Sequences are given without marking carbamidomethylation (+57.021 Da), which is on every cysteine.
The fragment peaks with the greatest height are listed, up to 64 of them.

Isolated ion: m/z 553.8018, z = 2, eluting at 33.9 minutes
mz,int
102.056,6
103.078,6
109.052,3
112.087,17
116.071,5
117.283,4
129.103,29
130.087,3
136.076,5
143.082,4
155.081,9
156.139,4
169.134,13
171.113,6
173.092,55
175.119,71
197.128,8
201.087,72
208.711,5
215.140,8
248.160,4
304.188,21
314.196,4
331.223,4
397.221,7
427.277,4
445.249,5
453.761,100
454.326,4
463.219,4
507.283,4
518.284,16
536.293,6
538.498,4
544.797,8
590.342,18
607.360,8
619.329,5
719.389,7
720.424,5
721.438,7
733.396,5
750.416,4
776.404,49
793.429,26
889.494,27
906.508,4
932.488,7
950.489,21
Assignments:
- 175.12: y_1+
- 331.22: y_2+
- 607.36: y_4+
- 304.19: y_4++
- 793.43: y_6+
- 397.22: y_6++
- 906.51: y_7+
- 453.76: y_7++
- 518.28: y_8++
- 201.09: b_2+
- 932.49: b_8+
- 314.20: y_2-NH3+
- 427.28: y_3-NH3+
- 590.34: y_4-NH3+
- 719.39: y_5-NH3+
- 776.40: y_6-NH3+
- 889.49: y_7-NH3+
- 445.25: y_7-NH3++
- 173.09: a_2+
- 544.80: precursor-H2O++
- 171.11: internal LG
- 463.22: internal LGEY
- 102.06: immonium E
- 112.09: immonium R-NH3
- 136.08: immonium Y
ID: AELGEYIRR (99%)
Chemical formula: C48H79N15O15; Calculated mass: 1105.5880 Da; Precursor mass error: +0.9 ppm; Matched intensity: 76%; From protein: Cytoplasmic dynein 1 heavy chain 1 (DYNC1H1, Q14204); Protein positions: 2512-2520; Organism: Homo sapiens; Measured neutral mass: 1105.589 Da

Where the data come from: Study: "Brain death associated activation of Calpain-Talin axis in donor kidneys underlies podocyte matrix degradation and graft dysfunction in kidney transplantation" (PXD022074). The sample under study is from Homo sapiens. The study asks whether proteolytic degradation of podocyte cytoskeletal proteins in kidneys donated after brain death relates to post-transplant graft dysfunction. Pooled donor kidney biopsies from suboptimal and good outcome groups were separated by SDS-PAGE, and gel lanes were cut into slices for protein topography and migration analysis (PROTOMAP). Each pool was run in two aliquot lanes. Conditions of this sample: run type: fraction series; material: kidney cortex biopsy, pooled; fraction: gel slice 03. Digestion protease: trypsin. The peptides were measured on Q Exactive HF.